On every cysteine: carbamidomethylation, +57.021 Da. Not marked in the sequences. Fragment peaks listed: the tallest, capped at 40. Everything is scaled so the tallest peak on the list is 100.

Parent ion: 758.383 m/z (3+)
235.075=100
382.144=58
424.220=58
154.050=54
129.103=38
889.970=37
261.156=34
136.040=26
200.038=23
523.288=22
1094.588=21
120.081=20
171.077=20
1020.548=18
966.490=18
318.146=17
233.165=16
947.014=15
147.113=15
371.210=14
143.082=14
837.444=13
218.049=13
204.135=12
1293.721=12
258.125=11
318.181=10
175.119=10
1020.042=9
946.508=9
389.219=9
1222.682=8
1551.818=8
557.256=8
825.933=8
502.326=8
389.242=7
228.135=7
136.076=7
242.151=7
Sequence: SM[Oxidation]FLGAVEEAKKEGGTVVYGGK
Certainty: 90%
Intensity explained: 75% | Bond coverage: 15 of 21 | Protein match: Alpha-aminoadipic semialdehyde dehydrogenase (ALDH7A1, P49419) | Organism: Homo sapiens | Measured neutral mass: 2272.127 Da | Order not shown by the fragments: S1-M2, G5-A6, G14-V17
Annotated peaks: 147.113 -> y1; 204.135 -> y2; 261.156 -> y3; 424.220 -> y4; 523.288 -> y5; 837.444 -> y9; 966.490 -> y10; 1094.588 -> y11; 1222.682 -> y12; 1293.721 -> y13; 1551.818 -> y15; 825.933 -> y16²⁺; 889.970 -> y18²⁺; 946.508 -> y19²⁺; 1020.042 -> y20²⁺; 235.075 -> b2; 382.144 -> b3; 129.103 -> y1-H2O; 171.077 -> b2-CH4SO; 318.146 -> b3-CH4SO; 228.135 -> internal-GAV; 242.151 -> internal-LGA; 318.181 -> internal-FLG; 389.219 -> internal-FLGA; 120.081 -> Imm-F; 136.076 -> Imm-Y; 947.014 -> y19²⁺+i; 1020.548 -> y20²⁺+i

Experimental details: The sample was prepared from Homo sapiens. The sample: clinical group: histologically normal; time: fetal; material: liver; extract: basic reversed-phase peptide fractionation; method: basic reversed-phase fractionation, LTQ Orbitrap Elite; fraction: 23. The experiment used HCD for fragmentation.